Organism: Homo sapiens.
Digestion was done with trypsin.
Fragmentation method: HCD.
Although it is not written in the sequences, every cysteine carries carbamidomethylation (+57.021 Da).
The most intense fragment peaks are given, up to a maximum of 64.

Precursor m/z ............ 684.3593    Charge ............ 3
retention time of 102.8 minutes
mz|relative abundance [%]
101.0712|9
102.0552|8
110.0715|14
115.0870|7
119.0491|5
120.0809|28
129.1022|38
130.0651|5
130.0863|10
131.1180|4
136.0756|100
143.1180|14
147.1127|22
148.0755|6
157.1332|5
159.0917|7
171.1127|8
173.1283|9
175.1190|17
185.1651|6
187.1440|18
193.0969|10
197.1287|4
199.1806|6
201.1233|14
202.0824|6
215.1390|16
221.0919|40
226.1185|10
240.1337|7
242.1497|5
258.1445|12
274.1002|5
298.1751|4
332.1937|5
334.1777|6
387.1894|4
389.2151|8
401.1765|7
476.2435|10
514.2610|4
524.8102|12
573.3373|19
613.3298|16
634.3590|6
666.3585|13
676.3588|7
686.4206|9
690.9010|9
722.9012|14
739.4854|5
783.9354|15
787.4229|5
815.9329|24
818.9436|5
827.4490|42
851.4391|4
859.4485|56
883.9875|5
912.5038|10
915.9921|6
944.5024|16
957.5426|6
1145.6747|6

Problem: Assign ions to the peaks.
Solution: {"147.1127": "y1 +K", "332.1937": "y3 +GQ", "389.2151": "y4 +G", "476.2435": "y5 +S", "676.3588": "y7 +SL", "957.5426": "y10 +PLA", "666.3585": "y13(2+) +AM[+15.9949]R", "722.9012": "y14(2+) +L", "787.4229": "y15(2+) +E", "815.9329": "y16(2+) +G", "859.4485": "y17(2+) +S", "915.9921": "y18(2+) +I", "944.5024": "y19(2+) +G", "221.0919": "b2 +YG", "334.1777": "b3 +I", "129.1022": "y1-H2O", "130.0863": "y1-NH3", "258.1445": "y2-NH3", "634.3590": "y13-CH4SO(2+)", "690.9010": "y14-CH4SO(2+)", "783.9354": "y16-CH4SO(2+)", "827.4490": "y17-CH4SO(2+)", "883.9875": "y18-CH4SO(2+)", "912.5038": "y19-CH4SO(2+)", "851.4391": "b17-H2O(2+)", "193.0969": "a2", "143.1180": "int GI-CO", "171.1127": "int GI", "173.1283": "int IS-CO", "201.1233": "int IS", "202.0824": "int SGG", "387.1894": "int ISGE", "101.0712": "Imm-Q", "102.0552": "Imm-E", "136.0756": "Imm-Y"}

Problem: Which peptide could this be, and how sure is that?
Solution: YGISGELAM[+15.9949]RPLASLSGGQK
Estimated probability: 99%
Lower-ranked matches: none close

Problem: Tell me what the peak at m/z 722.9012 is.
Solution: m/z 722.9012 is y14(2+): the last 14 residues (LAMRPLASLSGGQK), charge 2+.

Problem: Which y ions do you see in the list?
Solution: y1, y3, y4, y5, y7, y10, y13, y14, y15, y16, y17, y18 and y19.